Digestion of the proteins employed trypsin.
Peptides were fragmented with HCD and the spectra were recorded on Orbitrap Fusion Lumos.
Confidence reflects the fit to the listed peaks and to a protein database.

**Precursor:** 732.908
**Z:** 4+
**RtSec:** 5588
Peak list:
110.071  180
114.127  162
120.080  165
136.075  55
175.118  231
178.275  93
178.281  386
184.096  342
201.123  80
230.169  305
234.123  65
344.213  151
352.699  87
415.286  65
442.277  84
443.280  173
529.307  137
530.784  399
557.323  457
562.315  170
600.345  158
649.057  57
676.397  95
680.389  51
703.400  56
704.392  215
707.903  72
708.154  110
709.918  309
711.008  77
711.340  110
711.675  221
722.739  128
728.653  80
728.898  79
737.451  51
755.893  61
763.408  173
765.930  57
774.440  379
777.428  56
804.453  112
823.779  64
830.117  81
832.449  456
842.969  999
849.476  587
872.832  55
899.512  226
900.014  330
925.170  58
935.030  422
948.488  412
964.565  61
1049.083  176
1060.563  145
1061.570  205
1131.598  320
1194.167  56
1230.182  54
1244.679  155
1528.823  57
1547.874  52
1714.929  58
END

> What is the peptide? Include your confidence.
{"[+229.1629]-NVNFQK[+100.0160]AIHEK[+229.1629]LGQYASPVAR": "90%"}

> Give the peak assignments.
110.071 -> imm(H); 120.080 -> imm(F); 136.075 -> imm(Y); 175.118 -> y1; 230.169 -> whole tag; 344.213 -> b1; 415.286 -> a2; 442.277 -> y4; 443.280 -> b2; 529.307 -> y5; 530.784 -> b6^2; 557.323 -> b3; 562.315 -> y13^3; 600.345 -> y6; 676.397 -> a4; 704.392 -> b4; 709.918 -> y11^2; 722.739 -> b14^3; 728.653 -> prec-NH3^4; 728.898 -> prec-NH3^4 isotope; 737.451 -> IHEK[+229.1629] internal; 755.893 -> b10^2; 763.408 -> y7; 765.930 -> y12-NH3^2; 774.440 -> y12^2; 804.453 -> a5; 832.449 -> b5; 842.969 -> y13^2; 899.512 -> y14^2; 900.014 -> y14^2 isotope; 935.030 -> y15^2; 948.488 -> y9; 1049.083 -> y16^2; 1060.563 -> b6; 1061.570 -> y10; 1131.598 -> b7; 1244.679 -> b8; 1547.874 -> y12

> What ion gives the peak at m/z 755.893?
The signal at m/z 755.893 is annotated b10^2: the first 10 residues (NVNFQKAIHE), charge 2+.

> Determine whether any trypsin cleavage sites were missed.
1 altogether: after K11.